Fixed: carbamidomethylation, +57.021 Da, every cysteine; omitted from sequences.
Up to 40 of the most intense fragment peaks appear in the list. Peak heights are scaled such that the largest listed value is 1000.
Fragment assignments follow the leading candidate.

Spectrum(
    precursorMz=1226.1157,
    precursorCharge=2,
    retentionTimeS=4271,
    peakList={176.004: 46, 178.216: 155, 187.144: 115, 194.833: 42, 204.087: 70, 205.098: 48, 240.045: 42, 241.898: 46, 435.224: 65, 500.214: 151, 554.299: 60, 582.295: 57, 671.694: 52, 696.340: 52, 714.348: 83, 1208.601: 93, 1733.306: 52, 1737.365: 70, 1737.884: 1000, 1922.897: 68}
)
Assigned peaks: none made
Top candidate: M[Oxidation]APSRNGMVLKPHFHKDWQR 30%; or MAPSRNGM[Oxidation]VLKPHFHKDWQR 30%
Precursor neutral mass: 2450.217 Da

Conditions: Derived from Homo sapiens. Experimental condition: material: retinal pigment epithelium, organelle-enriched fraction; clinical group: early AMD (Minnesota Grading System stage 2). The digest was prepared with trypsin. The instrument in this experiment was Orbitrap Fusion Lumos.